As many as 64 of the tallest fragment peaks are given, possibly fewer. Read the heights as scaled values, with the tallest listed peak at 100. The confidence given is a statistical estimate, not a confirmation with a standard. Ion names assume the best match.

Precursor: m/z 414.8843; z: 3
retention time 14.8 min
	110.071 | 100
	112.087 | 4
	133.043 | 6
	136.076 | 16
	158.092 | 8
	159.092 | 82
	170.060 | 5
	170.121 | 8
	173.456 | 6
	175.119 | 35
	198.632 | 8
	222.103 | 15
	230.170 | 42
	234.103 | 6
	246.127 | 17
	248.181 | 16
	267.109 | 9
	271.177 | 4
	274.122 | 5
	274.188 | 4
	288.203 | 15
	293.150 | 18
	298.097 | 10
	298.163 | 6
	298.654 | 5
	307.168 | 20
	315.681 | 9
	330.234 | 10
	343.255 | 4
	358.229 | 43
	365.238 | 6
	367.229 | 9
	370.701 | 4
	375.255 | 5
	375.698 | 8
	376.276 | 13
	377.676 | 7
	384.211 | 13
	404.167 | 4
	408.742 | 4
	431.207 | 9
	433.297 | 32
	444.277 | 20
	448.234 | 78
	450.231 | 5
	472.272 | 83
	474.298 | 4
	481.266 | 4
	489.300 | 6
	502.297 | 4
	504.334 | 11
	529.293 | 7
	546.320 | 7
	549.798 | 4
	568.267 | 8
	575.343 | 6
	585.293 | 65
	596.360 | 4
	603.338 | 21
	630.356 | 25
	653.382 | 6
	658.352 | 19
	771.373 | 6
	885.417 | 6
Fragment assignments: {"110.071": "imm. H", "472.272": "b2", "159.092": "imm. W", "448.234": "y3", "585.293": "y4", "358.229": "b1", "230.170": "intact tag", "175.119": "y1", "630.356": "a3", "444.277": "a2", "658.352": "b3", "293.150": "y4^2+", "246.127": "int. C[Carbamidomethyl]L-28", "288.203": "y2", "330.234": "a1", "298.097": "int. HC[Carbamidomethyl]", "431.207": "y3-17", "568.267": "y4-17", "158.092": "y1-17", "377.676": "y5-17^2+", "133.043": "imm. C(cam)", "885.417": "y6", "771.373": "y5", "274.122": "int. C[Carbamidomethyl]L", "112.087": "imm. R-17", "271.177": "y2-17"}
Interpretation: [TMT6plex]-QNWHC[Carbamidomethyl]LR [high, 99%]
Modifications: a TMT 6/10/11-plex tag on the N-terminus and carbamidomethylation on C5 | Formula: C51[13C]4H84N17[15N]O13S | Share of listed intensity explained: 69% | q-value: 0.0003 | Protein: Serine/threonine-protein phosphatase 4 regulatory subunit 1 (PPP4R1, Q8TF05) | Position in protein: 659-665 | Precursor neutral mass: 1241.631 Da

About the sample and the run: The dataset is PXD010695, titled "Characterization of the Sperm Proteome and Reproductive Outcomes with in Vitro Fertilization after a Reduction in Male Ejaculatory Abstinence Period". Sample origin: Homo sapiens. Sample conditions: material: sperm from semen; clinical group: normal. Digestion: trypsin. Fragment spectra were generated by HCD and measured on Orbitrap Fusion.